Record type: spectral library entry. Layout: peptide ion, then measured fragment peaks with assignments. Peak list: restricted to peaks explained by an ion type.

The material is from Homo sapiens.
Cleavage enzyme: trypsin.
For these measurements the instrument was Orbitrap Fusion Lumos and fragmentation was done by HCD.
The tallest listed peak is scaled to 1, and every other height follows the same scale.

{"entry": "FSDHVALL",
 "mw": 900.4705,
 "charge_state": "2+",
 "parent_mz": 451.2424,
 "peak_list": [[110.071,0.139,"immonium H"],[120.081,0.570,"immonium F"],[132.102,0.576,"y1"],[157.133,0.088,"internal AL-CO"],[185.128,0.056,"internal AL"],[207.112,0.066,"a2"],[235.107,0.038,"b2"],[237.134,0.070,"internal HV"],[245.185,0.157,"y2"],[253.092,0.049,"internal DH"],[293.634,0.068,"b5++"],[308.171,0.032,"internal HVA"],[329.153,0.072,"b6++"],[340.125,0.082,"internal SDH"],[352.161,0.048,"internal DHV"],[423.198,0.059,"internal DHVA"],[439.193,0.109,"internal SDHV"],[459.198,0.095,"a4"],[487.193,0.234,"b4"],[558.266,0.183,"a5"],[586.261,0.360,"b5"],[629.303,0.144,"a6"],[639.287,0.065,"b6-H2O"],[657.298,1.000,"b6"],[742.387,0.117,"a7"],[752.370,0.035,"b7-H2O"],[754.407,0.053,"y7"],[770.381,0.319,"b7"]]}
Confidence: near certain

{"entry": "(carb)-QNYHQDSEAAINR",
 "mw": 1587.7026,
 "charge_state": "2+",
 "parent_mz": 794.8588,
 "peak_list": [[136.076,0.221,"immonium Y"],[172.071,0.217,"b1"],[175.119,0.295,"y1"],[258.119,0.093,"a2"],[269.088,0.167,"b2-NH3"],[272.135,0.082,"y2-NH3"],[286.114,0.388,"b2"],[289.161,0.213,"y2"],[402.246,0.113,"y3"],[473.282,0.193,"y4"],[543.229,0.112,"internal NYHQ"],[544.319,0.254,"y5"],[569.210,0.099,"b4-NH3"],[570.772,0.447,"y10++"],[586.236,0.172,"b4"],[652.305,0.105,"y11++"],[673.361,0.111,"y6"],[709.325,0.085,"y12++"],[760.393,0.575,"y7"],[786.347,0.242,"prec-NH3++"],[875.420,0.556,"y8"],[876.423,0.570,"y8 13C"],[986.457,0.168,"y9-NH3"],[987.453,0.205,"y9-NH3 13C"],[1003.477,1.000,"y9"],[1116.435,0.087,"b9"],[1117.432,0.099,"b9 13C"],[1140.536,0.516,"y10"]]}
Confidence: very likely

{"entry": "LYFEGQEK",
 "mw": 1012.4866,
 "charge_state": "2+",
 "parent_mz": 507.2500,
 "peak_list": [[120.081,0.066,"immonium F"],[129.102,0.068,"y1-H2O"],[130.086,0.010,"y1-NH3"],[136.076,0.364,"immonium Y"],[147.113,0.019,"y1"],[186.087,0.014,"internal GQ"],[249.123,0.025,"internal FE-CO"],[249.159,0.574,"a2"],[258.144,0.027,"y2-H2O"],[276.155,0.037,"y2"],[277.118,0.044,"internal FE"],[277.154,0.150,"b2"],[283.144,0.033,"internal YF-CO"],[297.119,0.014,"internal EGQ-H2O"],[311.138,0.013,"internal YF"],[315.129,0.026,"internal EGQ"],[369.176,0.028,"y6++"],[386.203,0.019,"y3-H2O"],[387.187,0.014,"y3-NH3"],[404.213,0.011,"y3"],[444.172,0.010,"internal EGQE"],[450.708,0.012,"y7++"],[461.235,0.198,"y4"],[462.198,0.026,"internal FEGQ"],[572.266,0.036,"y5-H2O"],[590.277,0.190,"y5"],[719.334,0.015,"y6-H2O"],[720.318,0.019,"y6-NH3"],[737.345,1.000,"y6"],[900.407,0.293,"y7"]]}
Confidence: near certain

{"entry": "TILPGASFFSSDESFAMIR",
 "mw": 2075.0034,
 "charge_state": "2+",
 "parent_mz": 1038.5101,
 "peak_list": [[175.118,0.419,"y1"],[187.144,0.877,"a2"],[215.138,1.000,"b2"],[226.118,0.536,"internal PGA"],[288.202,0.173,"y2"],[313.150,0.202,"internal PGAS"],[339.202,0.144,"internal LPGA"],[724.378,0.173,"y6"],[853.422,0.283,"y7"],[874.900,0.486,"y16++"],[968.447,0.181,"y8"],[1055.478,0.334,"y9"],[1142.512,0.831,"y10"],[1289.580,0.690,"y11"],[1290.582,0.887,"y11 13C"],[1436.647,0.305,"y12"],[1523.680,0.281,"y13"],[1651.738,0.175,"y15"],[1748.788,0.520,"y16"]]}
Confidence: near certain

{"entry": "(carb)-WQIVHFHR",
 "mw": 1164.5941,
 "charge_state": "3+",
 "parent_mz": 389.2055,
 "peak_list": [[110.071,0.325,"immonium H"],[120.081,0.060,"immonium F"],[159.092,0.820,"immonium W"],[175.119,0.454,"y1"],[202.098,0.265,"a1"],[209.140,0.048,"internal VH-CO"],[214.155,0.239,"internal QI-CO"],[230.092,0.109,"b1"],[230.127,0.048,"y3++"],[237.135,0.102,"internal VH"],[242.150,0.079,"internal QI"],[257.140,0.046,"internal HF-CO"],[285.135,0.098,"internal HF"],[295.151,0.052,"y2-NH3"],[298.656,0.944,"y4++"],[312.178,0.376,"y2"],[341.125,0.156,"b2-NH3"],[348.191,0.347,"y5++"],[350.219,0.049,"internal IVH"],[354.188,0.057,"b5++"],[404.733,0.182,"y6++"],[442.220,0.055,"y3-NH3"],[454.209,0.035,"b3-NH3"],[459.246,0.967,"y3"],[460.249,1.000,"y7-NH3++"],[468.762,0.089,"y7++"],[579.278,0.051,"y4-NH3"],[596.305,0.910,"y4"],[678.347,0.036,"y5-NH3"],[695.373,0.716,"y5"],[808.457,0.060,"y6"]]}
Confidence: very likely